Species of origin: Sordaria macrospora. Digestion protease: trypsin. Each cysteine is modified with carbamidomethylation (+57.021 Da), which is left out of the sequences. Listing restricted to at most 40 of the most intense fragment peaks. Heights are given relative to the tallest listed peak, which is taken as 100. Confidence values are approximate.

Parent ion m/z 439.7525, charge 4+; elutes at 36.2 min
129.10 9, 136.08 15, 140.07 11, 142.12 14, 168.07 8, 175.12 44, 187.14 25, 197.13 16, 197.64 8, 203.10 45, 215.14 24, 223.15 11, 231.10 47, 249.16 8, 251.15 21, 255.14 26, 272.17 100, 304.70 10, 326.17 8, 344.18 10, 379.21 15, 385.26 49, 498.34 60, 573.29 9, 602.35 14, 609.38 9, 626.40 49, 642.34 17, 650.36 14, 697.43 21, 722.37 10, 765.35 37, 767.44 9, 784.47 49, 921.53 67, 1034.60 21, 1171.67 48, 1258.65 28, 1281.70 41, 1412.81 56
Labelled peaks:
175.12	y1 +R
272.17	y2 +P
385.26	y3 +I
498.34	y4 +I
626.40	y5 +Q
697.43	y6 +A
784.47	y7 +S
921.53	y8 +H
1034.60	y9 +L
1171.67	y10 +H
650.36	y11++ +Q
1412.81	y12 +L
215.14	b2 +IT
344.18	b3 +E
1258.65	b11
255.14	y2-NH3
609.38	y5-NH3
767.44	y7-NH3
1281.70	y11-H2O
197.13	b2-H2O
326.17	b3-H2O
187.14	a2
203.10	int. TE-CO
223.15	int. HL-CO
231.10	int. TE
251.15	int. HL
379.21	int. LQH
Call: ITELQHLHSAQIIPR
Confidence: very strong, 99%
Error: +1.0 ppm
Matched intensity: 84%
Cleavages seen: 13 of 14
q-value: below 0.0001
Organism: Sordaria macrospora
Neutral mass: 1754.981 Da
Stretches of unproven order: I1-T2